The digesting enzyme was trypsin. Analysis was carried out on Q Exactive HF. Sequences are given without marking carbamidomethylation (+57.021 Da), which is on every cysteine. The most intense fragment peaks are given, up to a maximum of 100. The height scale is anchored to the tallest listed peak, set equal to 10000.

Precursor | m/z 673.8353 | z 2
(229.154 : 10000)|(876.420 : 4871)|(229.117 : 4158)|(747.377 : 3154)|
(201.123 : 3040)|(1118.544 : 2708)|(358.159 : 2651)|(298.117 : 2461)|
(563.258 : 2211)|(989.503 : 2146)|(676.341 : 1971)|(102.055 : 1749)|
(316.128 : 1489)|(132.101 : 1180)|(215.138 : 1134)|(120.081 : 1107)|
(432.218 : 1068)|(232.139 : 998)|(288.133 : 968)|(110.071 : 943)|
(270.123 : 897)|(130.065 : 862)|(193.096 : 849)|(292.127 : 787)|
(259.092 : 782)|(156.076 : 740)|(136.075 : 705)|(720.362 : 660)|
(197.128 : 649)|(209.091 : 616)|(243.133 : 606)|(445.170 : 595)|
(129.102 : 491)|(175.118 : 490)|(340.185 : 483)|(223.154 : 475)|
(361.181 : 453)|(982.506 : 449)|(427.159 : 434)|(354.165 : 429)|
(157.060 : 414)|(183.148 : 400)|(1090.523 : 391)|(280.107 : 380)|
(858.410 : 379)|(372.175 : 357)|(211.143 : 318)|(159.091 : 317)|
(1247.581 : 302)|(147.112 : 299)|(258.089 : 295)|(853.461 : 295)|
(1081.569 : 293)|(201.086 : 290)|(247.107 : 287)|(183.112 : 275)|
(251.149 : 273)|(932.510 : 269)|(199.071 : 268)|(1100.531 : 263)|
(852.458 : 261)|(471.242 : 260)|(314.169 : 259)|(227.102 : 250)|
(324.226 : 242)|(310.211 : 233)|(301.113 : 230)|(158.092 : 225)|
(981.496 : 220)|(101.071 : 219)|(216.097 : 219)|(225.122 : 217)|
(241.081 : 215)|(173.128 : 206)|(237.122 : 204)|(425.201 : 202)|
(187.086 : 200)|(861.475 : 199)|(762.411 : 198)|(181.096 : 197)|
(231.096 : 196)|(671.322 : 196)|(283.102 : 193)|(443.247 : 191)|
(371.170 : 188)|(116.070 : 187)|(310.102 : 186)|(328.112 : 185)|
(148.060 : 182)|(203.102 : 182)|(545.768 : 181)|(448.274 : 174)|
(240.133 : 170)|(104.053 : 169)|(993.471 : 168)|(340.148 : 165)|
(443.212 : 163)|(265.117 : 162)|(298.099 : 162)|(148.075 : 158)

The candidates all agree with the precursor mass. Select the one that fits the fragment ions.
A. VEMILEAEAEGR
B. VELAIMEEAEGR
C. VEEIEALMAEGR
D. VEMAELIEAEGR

Option C, VEEIEALMAEGR. b and y ions matched: 7 for A, 7 for B, 15 for C and 7 for D.

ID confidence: high, 99%
Fragment ions: y1 175.118, y2 232.139, y3 361.181, y4 432.218, y5 563.258, y6 676.341, y7 747.377, y8 876.420, y9 989.503, y10 1118.544, y11 1247.581, b2 229.117, b3 358.159, b4 471.242, b6 671.322, y1-17 158.092, y8-18 858.410, y10-18 1100.531, b3-18 340.148, a2 201.123, a4 443.247, internal-EA 201.086, internal-EI-28 215.138, internal-EI-18 225.122, internal-EE-28 231.096, internal-EE-18 241.081, internal-EI 243.133, internal-EE 259.092, internal-IEA 314.169, internal-EEI-18 354.165, internal-EEI 372.175, internal-EIEA 443.212, imm E 102.055, imm M 104.053